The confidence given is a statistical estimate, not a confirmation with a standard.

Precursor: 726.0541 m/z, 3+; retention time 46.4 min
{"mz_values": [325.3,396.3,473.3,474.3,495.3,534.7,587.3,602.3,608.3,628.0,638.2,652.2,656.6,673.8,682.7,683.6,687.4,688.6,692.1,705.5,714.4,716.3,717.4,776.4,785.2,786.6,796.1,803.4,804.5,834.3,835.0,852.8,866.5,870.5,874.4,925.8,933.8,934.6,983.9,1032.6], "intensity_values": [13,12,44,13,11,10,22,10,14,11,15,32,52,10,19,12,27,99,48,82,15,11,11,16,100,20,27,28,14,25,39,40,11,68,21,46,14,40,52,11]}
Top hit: IPVQAVWAGWGHASENPK(tmt)
Chance of being right: 99%
PTMs: a TMT 6/10/11-plex tag on K18 | Elemental formula: C98[13C]4H151N26[15N]O26 | Precursor error: -1.1 ppm | Bond coverage: 14 of 17 | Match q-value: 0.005 | Residues the ladder does not order: Q4-A5, G11-H12, P17-K18
Identified fragments:
mz,ion
473.3,y2
587.3,y3
716.3,y4
803.4,y5
874.4,y6
534.7,y8++
628.0,y9++
656.6,y10++
692.1,y11++
785.2,y12++
834.3,y13++
933.8,y15++
983.9,y16++
688.6,y17+++
608.3,b6
652.2,b12++
687.4,b13++
852.8,b16++
474.3,y2 13C
804.5,y5 13C

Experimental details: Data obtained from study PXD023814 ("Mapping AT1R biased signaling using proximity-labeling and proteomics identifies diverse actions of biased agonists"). Material from Homo sapiens was analysed. Sample details: material: cells (streptavidin-enriched proximity-labeled proteins); genotype: doxycycline-inducible AT1R-APEX overexpression; extract: biotin-streptavidin enrichment; method: TMT multiplexed labeling, Orbitrap. Protease: trypsin. Fragmentation technique: CID. Low-resolution MS/MS; allow 0.5 m/z on fragment masses.